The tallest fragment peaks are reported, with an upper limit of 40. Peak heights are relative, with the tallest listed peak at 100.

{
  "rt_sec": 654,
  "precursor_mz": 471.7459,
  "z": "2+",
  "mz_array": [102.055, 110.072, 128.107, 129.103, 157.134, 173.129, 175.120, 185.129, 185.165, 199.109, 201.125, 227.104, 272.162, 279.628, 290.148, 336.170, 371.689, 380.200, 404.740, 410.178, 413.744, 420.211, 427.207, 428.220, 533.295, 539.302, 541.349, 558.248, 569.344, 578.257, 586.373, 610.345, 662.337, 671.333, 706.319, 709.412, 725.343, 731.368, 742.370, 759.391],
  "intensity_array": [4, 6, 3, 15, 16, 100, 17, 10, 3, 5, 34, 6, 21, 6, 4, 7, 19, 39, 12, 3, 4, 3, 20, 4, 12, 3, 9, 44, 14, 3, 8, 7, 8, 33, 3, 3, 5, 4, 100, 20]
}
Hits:
1) SIALMHDR 99%
Modified residues: none
Molecular formula: C39H67N13O12S
Theoretical neutral mass: 941.4753 Da
Precursor error: +2.1 ppm
Backbone bonds with an ion: 6 of 7
From protein: Glutamate synthase large subunit domain 1 stand-alone protein (DEACI_1340, A0A8S0XVY5)
Order not shown by the fragments: S1-I2
Matched peaks:
immonium H	110.072
IA-CO internal	157.134
a2	173.129
y1	175.120
IA internal	185.129
b2	201.125
b3	272.162
y4++	279.628
y2	290.148
y5++	336.170
y6++	371.689
y3-NH3	410.178
y3	427.207
y4	558.248
y5	671.333
y6-NH3	725.343
y6	742.370
Another precursor seems to contribute: HVDPEQVAQHVR [z=3] - b5 578.257, y5 610.345, b6 706.319, y6 709.412

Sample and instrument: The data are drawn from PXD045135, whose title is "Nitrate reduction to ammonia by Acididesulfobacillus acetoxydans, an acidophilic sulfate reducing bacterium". Organism: Acididesulfobacillus acetoxydans. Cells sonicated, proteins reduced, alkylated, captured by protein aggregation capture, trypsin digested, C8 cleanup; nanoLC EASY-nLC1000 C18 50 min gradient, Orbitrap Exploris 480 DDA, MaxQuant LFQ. Experimental condition: strain: DSM 29876; material: cells; medium: anoxic basal medium with glycerol and yeast extract; time: mid-exponential phase; treatment: nitrate as electron acceptor (20 mM nitrate). The proteins had been digested by trypsin. Note that the data were acquired on Orbitrap Exploris 480 with HCD fragmentation.